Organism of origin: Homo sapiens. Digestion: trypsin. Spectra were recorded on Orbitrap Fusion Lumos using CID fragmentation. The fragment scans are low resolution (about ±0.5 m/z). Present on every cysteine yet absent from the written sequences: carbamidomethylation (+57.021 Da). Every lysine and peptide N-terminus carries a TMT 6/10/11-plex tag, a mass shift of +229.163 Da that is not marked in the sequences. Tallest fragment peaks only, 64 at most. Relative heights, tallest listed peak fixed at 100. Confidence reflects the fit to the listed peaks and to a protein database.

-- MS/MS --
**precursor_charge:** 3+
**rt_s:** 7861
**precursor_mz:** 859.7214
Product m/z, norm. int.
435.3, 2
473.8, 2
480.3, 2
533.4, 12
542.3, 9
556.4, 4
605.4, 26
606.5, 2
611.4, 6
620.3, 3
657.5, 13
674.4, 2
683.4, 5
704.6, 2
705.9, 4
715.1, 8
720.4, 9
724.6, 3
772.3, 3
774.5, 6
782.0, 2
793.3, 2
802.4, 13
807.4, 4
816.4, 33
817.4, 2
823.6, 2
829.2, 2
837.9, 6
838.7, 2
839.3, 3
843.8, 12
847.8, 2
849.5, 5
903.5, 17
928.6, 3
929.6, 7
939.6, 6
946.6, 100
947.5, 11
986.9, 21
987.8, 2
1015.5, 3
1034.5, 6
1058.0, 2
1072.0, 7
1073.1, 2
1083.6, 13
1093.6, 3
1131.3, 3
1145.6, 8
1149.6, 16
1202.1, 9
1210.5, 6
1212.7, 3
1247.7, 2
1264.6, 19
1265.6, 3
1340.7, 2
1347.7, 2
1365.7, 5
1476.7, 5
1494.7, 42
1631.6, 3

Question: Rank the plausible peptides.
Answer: SYMYEMDDTEHPEDGIFIR
Reliability: 99%

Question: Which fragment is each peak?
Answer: y8 = 946.6 | b10 = 1494.7 | b11 2+ = 816.4 | y5 = 605.4 | b14 2+ = 986.9 | b8 = 1264.6 | b5 = 903.5 | b7 = 1149.6 | y9 = 1083.6 | y11 2+ = 657.5 | y9-H2O 2+ = 533.4 | y8 M+1 = 947.5 | b18 2+ = 1202.1 | y9 2+ = 542.3 | y6 = 720.4 | b17 2+ = 1145.6 | y12 2+ = 715.1 | b16 2+ = 1072.0 | b6 = 1034.5 | b3 = 611.4 | y14 2+ = 837.9 | b4 = 774.5 | b9 = 1365.7 | y7 = 849.5 | b9 2+ = 683.4 | b10-H2O = 1476.7 | y12-H2O 2+ = 705.9 | b11-H2O 2+ = 807.4 | b15 2+ = 1015.5 | b11 = 1631.6 | y18 2+ = 1131.3 | b8 M+1 = 1265.6 | y10 = 1212.7 | y8-H2O = 928.6 | b9-H2O 2+ = 674.4 | y3 = 435.3 | y8 2+ = 473.8 | b2 = 480.3 | y5 M+1 = 606.5

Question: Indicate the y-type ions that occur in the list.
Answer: y3, y5, y6, y7, y8, y9, y10, y11, y12, y14 and y18.

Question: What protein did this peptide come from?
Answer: Mitotic checkpoint protein BUB3 (BUB3, O43684), residues 296 to 314.

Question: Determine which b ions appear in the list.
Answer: b2, b3, b4, b5, b6, b7, b8, b9, b10, b11, b14, b15, b16, b17 and b18.

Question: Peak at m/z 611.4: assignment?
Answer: m/z: 611.4 | Ion: b3 | Description: the first 3 residues (SYM), charge 1+